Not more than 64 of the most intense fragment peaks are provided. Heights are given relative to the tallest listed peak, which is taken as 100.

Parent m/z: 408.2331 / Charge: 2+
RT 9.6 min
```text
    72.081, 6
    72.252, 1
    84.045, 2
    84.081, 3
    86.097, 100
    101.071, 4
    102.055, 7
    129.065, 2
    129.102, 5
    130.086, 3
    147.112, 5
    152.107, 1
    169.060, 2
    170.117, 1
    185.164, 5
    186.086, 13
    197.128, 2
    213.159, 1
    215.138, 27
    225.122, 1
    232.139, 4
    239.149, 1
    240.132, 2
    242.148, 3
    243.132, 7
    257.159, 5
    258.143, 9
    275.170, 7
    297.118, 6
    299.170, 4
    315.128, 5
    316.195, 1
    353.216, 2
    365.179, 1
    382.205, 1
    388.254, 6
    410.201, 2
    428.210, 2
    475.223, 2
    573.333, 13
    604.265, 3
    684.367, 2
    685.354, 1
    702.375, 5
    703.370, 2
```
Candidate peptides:
  LEGQLQK [firm]
Modifications: none | Calculated mass: 814.4549 Da | Error: -3.9 ppm | Bonds covered: 5 of 6 | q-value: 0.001 | Species: Nitrospira moscoviensis | Measured neutral mass: 814.452 Da | Order taken from the database: G3-Q4
Peaks accounted for: 84.045 (immonium E-H2O), 84.081 (immonium K-NH3), 86.097 (immonium L/I), 101.071 (immonium Q), 102.055 (immonium E), 129.102 (y1-H2O+), 130.086 (y1-NH3+), 147.112 (y1+), 186.086 (int GQ), 215.138 (a2+), 225.122 (b2-H2O+), 242.148 (int QL), 243.132 (b2+), 257.159 (y2-H2O+), 258.143 (y2-NH3+), 275.170 (y2+), 297.118 (int EGQ-H2O), 299.170 (int GQL), 315.128 (int EGQ), 388.254 (y3+), 410.201 (b4-H2O+), 428.210 (b4+), 573.333 (y5+), 684.367 (y6-H2O+), 685.354 (y6-NH3+), 702.375 (y6+)

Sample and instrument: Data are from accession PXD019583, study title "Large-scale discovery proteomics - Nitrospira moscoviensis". The sample material stems from Nitrospira moscoviensis. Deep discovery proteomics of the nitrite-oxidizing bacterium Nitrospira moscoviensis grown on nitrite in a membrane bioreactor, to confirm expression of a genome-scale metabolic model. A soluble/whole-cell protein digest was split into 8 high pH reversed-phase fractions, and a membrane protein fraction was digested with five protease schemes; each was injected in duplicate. Recorded for this sample: run type: fraction series; strain: M-1; genome: NZ_CP011801.1; material: cells; medium: NOB mineral salts medium with nitrite; setting: membrane bioreactor, steady state; extract: soluble protein fraction, high pH reversed-phase fractionated; fraction: high pH fraction 1. Protease for the digest: trypsin. What were the spectra measured on? Q Exactive.